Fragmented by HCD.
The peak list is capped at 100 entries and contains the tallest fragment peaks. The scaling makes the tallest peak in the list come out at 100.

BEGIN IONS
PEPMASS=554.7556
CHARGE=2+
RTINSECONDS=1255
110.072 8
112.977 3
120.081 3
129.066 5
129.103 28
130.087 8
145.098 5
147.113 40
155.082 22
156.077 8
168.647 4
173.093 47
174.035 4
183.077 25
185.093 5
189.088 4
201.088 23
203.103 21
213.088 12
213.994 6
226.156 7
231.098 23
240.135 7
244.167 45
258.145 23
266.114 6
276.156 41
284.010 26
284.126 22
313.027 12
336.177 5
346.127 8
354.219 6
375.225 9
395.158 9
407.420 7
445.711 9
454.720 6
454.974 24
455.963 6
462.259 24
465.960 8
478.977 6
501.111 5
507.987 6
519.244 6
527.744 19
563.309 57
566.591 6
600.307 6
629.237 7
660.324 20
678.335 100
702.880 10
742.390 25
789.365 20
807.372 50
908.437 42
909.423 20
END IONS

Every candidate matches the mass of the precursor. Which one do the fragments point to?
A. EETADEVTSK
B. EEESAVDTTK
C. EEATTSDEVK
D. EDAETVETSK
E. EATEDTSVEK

E
Compare the matched b and y ions: 3 for A, 2 for B, 3 for C, 2 for D and 10 for E.

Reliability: 99%
Peak assignments: 678.335 -> y6; 563.309 -> y5; 807.372 -> y7; 173.093 -> a2; 908.437 -> y8; 276.156 -> y2; 147.113 -> y1; 129.103 -> y1-H2O; 183.077 -> b2-H2O; 462.259 -> y4; 258.145 -> y2-H2O; 231.098 -> int TE; 201.088 -> b2; 284.126 -> b3-H2O; 203.103 -> int TE-CO; 660.324 -> y6-H2O; 789.365 -> y7-H2O; 213.088 -> int TE-H2O; 445.711 -> y8-H2O(2+); 375.225 -> y3; 130.087 -> y1-NH3; 346.127 -> int TED; 629.237 -> b6-H2O; 454.720 -> y8(2+); 189.088 -> int TS